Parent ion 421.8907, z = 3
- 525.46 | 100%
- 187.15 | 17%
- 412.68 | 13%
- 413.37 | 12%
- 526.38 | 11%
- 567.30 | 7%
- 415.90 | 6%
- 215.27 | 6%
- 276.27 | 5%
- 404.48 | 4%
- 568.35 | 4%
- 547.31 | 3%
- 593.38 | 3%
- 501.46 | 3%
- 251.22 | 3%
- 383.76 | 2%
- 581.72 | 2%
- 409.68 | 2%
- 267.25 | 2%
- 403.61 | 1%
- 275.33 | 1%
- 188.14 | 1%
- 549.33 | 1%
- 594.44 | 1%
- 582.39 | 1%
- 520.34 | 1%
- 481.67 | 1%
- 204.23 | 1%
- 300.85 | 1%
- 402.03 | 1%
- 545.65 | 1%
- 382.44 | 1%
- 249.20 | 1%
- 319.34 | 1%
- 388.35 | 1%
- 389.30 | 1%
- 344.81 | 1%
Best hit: TISQAFDPEKK - firm, 99%
Modifications: none | Elemental formula: C56H90N14O19 | Monoisotopic mass: 1262.6507 Da | Precursor mass error: -0.3 ppm | Explained intensity: 62% | Cleavages seen: 2 of 10 | Residues whose order the peaks leave open: T1-I2, S3-P8, E9-K11
Peaks accounted for:
m/z 404.48: y3
m/z 525.46: y9 2+
m/z 215.27: b2
m/z 413.37: b4-NH3
m/z 187.15: a2

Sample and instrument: Species listed for the study: Bathymodiolus thermophilus and Bathymodiolus azoricus. Sample conditions: material: gill tissue. Digestion enzyme: trypsin. MS2 resolution: low (0.5 m/z tolerance).